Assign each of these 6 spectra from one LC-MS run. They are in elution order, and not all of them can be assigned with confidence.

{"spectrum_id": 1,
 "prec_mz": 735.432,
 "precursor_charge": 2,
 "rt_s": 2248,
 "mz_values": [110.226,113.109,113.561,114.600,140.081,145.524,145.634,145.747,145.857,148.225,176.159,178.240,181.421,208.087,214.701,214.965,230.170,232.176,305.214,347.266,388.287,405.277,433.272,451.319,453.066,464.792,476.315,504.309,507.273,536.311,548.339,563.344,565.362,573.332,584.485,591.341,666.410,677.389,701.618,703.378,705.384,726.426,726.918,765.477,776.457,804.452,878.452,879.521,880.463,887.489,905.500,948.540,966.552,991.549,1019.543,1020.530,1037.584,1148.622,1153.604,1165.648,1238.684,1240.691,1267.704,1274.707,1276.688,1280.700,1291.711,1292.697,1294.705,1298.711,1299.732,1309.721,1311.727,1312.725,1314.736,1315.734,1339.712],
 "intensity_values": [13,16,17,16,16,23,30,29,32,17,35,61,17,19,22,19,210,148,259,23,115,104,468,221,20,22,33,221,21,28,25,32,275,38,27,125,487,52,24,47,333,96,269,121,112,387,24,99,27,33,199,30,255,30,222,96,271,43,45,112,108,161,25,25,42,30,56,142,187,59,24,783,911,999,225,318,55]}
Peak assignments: [(666.410, "y3"), (433.272, "b1"), (804.452, "b5"), (705.384, "b4"), (565.362, "y2"), (1037.584, "y7"), (726.918, "precursor-NH3++"), (305.214, "cleaved tag"), (966.552, "y6"), (1019.543, "b7"), (504.309, "b2"), (451.319, "y1"), (905.500, "b6"), (591.341, "b3"), (765.477, "y4"), (776.457, "a5"), (405.277, "a1"), (879.521, "y5"), (726.426, "precursor-H2O++"), (677.389, "a4"), (573.332, "b3-H2O"), (476.315, "a2"), (887.489, "b6-H2O"), (563.344, "a3"), (991.549, "a7"), (948.540, "y6-H2O"), (548.339, "y2-NH3")]
Best match: (+304.21)-QASNVTNK(+304.21) - 99%
Calculated monoisotopic mass: 1468.8495 Da | Matched intensity: 46% | Residues the ladder does not order: none

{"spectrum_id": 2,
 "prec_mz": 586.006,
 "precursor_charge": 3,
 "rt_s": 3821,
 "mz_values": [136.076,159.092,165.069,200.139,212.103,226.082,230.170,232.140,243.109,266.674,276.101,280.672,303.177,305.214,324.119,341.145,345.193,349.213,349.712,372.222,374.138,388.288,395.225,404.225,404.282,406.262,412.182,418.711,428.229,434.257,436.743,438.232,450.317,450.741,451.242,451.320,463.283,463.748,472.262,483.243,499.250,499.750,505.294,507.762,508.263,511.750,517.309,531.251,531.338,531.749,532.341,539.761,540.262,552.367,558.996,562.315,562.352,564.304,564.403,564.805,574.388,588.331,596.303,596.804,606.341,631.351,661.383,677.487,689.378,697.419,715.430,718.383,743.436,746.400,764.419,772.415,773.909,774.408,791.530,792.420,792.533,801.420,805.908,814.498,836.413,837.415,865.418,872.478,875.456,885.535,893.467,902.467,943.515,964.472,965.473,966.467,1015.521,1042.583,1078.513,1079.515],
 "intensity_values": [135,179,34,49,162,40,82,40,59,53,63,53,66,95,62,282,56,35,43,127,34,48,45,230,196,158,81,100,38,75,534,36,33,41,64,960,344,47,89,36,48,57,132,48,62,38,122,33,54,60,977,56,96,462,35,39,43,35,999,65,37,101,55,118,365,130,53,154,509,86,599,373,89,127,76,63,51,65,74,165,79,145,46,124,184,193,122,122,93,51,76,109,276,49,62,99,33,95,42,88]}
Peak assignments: [(564.403, "y2"), (532.341, "a3"), (451.320, "y1"), (689.378, "b4"), (463.283, "b2"), (837.415, "b5 iso1"), (836.413, "b5"), (406.262, "b1"), (677.487, "y3"), (305.214, "cleaved tag"), (1079.515, "b7 iso1"), (792.533, "y4 iso1"), (791.530, "y4"), (772.415, "b5-CH4SO"), (965.473, "b6 iso1"), (661.383, "a4"), (964.472, "b6"), (1078.513, "b7"), (374.138, "int PEM(+15.99)")]
Best match: (+304.21)-TGPEM(+15.99)QNILK(+304.21) via the M+1 peak - 99%
Calculated monoisotopic mass: 1753.9894 Da | Matched intensity: 37% | Residues the ladder does not order: P3-E4

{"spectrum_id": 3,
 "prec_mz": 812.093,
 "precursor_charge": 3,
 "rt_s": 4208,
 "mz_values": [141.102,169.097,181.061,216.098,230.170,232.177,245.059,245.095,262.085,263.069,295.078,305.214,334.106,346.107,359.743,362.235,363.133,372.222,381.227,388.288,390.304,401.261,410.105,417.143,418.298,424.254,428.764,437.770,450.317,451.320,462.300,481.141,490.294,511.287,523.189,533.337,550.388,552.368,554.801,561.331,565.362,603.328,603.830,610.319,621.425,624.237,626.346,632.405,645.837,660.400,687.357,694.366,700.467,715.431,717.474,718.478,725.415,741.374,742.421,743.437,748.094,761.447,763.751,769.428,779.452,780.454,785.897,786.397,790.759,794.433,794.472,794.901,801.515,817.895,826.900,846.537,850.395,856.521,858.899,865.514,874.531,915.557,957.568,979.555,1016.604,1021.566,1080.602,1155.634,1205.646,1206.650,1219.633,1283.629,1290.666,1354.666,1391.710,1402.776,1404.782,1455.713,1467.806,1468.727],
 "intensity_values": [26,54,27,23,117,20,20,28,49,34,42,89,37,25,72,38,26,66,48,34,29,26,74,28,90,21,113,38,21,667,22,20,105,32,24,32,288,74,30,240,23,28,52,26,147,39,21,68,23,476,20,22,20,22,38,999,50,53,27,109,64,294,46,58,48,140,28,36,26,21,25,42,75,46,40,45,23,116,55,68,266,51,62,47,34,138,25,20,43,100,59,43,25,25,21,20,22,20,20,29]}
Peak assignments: [(718.478, "y4"), (451.320, "y1"), (660.400, "b4"), (761.447, "b5"), (550.388, "y2"), (874.531, "b6"), (561.331, "b3"), (621.425, "y3"), (856.521, "b6-H2O"), (743.437, "b5-H2O"), (490.294, "b2"), (305.214, "cleaved tag"), (801.515, "y5-CH4SO"), (410.105, "int MM(+31.99)D"), (359.743, "y4++"), (632.405, "a4"), (865.514, "y5"), (169.097, "int PA"), (915.557, "y6-CH4SO"), (262.085, "int NM(+15.99)"), (979.555, "y6"), (846.537, "a6"), (1283.629, "b9"), (295.078, "int MM(+31.99)"), (362.235, "b1"), (1016.604, "y7-CH4SO"), (533.337, "a3"), (245.095, "int M(+15.99)P"), (790.759, "precursor-CH4SO+++"), (141.102, "int PA-CO"), (363.133, "int TNM(+15.99)"), (1080.602, "y7"), (1354.666, "b10"), (523.189, "int LMM(+31.99)D"), (216.098, "int TN"), (462.300, "a2"), (700.467, "y4-H2O"), (1455.713, "b11"), (481.141, "int MM(+31.99)DA")]
Best match: (+304.21)-GQAVTLMM(+31.99)DATNM(+15.99)PAVK(+304.21) - 45%; else (+304.21)-GQAVTLM(+31.99)MDATNM(+15.99)PAVK(+304.21) - 45%
The doubt is over which residue is modified.

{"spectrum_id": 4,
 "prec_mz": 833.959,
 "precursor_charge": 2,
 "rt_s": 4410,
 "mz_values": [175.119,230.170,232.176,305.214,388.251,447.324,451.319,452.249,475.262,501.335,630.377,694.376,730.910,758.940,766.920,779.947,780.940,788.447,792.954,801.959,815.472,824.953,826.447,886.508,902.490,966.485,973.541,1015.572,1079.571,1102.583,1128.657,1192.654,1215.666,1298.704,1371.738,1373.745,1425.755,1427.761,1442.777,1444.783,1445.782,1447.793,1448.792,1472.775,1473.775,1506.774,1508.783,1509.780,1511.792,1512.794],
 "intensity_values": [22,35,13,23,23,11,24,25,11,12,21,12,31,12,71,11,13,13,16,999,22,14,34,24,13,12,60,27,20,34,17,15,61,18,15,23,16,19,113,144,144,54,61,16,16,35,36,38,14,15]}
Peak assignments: [(801.959, "precursor-CH4SO++"), (1215.666, "y12"), (973.541, "y10"), (1102.583, "y11"), (1015.572, "b8-CH4SO"), (452.249, "b1"), (886.508, "y9"), (305.214, "cleaved tag"), (815.472, "y8"), (175.119, "y1"), (630.377, "b3-CH4SO"), (1079.571, "b8"), (1128.657, "b9-CH4SO"), (1192.654, "b9"), (824.953, "precursor-H2O++"), (788.447, "b5-CH4SO"), (902.490, "b7-CH4SO"), (966.485, "b7"), (501.335, "b2-CH4SO"), (694.376, "b3"), (475.262, "y4")]
Best match: (+304.21)-M(+15.99)LESAGGLIQTAR - 90%
Calculated monoisotopic mass: 1665.9044 Da | Matched intensity: 58% | Residues the ladder does not order: Q10-A12

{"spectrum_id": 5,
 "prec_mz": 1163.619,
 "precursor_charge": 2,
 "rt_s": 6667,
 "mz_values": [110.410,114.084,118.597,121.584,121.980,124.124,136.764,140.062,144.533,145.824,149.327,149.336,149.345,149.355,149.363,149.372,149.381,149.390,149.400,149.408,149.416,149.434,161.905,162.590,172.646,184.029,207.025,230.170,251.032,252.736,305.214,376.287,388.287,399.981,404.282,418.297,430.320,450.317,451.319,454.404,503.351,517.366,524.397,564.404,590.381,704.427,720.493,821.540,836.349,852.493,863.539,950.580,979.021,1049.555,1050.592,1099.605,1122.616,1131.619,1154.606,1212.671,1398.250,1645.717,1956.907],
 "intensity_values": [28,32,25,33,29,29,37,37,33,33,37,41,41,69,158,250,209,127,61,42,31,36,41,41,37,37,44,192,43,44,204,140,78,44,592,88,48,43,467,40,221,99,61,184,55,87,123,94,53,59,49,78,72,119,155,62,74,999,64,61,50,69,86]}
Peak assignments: [(404.282, "b1"), (451.319, "y1"), (503.351, "b2"), (305.214, "cleaved tag"), (564.404, "y2"), (376.287, "a1"), (720.493, "y4"), (1049.555, "b7-CH4SO"), (821.540, "y5"), (704.427, "b4"), (950.580, "y6"), (1154.606, "precursor-NH3++"), (1212.671, "y8"), (590.381, "b3")]
Best match: (+304.21)-VVSNFM(+15.99)DFDETGVLK(+304.21) via the M+1 peak - 99%
Calculated monoisotopic mass: 2324.2219 Da | Matched intensity: 38% | Residues the ladder does not order: F5-D7, F8-D9, G12-V13

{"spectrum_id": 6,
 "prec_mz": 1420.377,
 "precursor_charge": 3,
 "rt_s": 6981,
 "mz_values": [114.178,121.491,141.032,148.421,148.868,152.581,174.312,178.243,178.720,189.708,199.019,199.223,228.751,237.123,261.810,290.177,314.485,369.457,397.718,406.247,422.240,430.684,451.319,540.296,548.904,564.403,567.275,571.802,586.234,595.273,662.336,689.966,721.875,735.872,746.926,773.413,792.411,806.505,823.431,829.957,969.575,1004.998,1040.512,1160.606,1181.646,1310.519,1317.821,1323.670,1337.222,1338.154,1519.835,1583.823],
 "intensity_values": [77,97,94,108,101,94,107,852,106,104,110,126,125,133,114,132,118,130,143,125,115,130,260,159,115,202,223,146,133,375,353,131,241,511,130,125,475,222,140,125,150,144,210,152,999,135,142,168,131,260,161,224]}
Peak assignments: [(1181.646, "y7"), (735.872, "b10++"), (792.411, "b11++"), (595.273, "int PPDDAV"), (662.336, "b9++"), (451.319, "y1"), (1338.154, "y22++"), (1583.823, "b11"), (806.505, "y4"), (564.403, "y2"), (1323.670, "b9"), (1160.606, "b8"), (969.575, "y5"), (571.802, "b8-H2O++"), (823.431, "b5")]
Best match: (+304.21)-GTNVM(+15.99)VTHYFLPPDDAVPSDDDLGTVPDYNQLK(+304.21) via the M+1 peak - 90%
Calculated monoisotopic mass: 4257.1073 Da | Matched intensity: 46% | Residues the ladder does not order: G1-M5, V6-H8, P12-V26, P27-D28, N30-Q31

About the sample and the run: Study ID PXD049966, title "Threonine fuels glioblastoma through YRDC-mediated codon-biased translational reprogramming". Taxonomy: Homo sapiens. Cell pellets lysed in NP-40 buffer with protease and phosphatase inhibitors; 50 µg protein trypsin-digested, TMTpro labelled, fractionated, and analysed on an Orbitrap Fusion Lumos with MS2 acquisition. Sample details: strain: GSC456; material: glioblastoma stem cells; health: glioblastoma; fraction: 04. Digestion enzyme: trypsin. MS/MS on Orbitrap Fusion Lumos, fragmentation by HCD.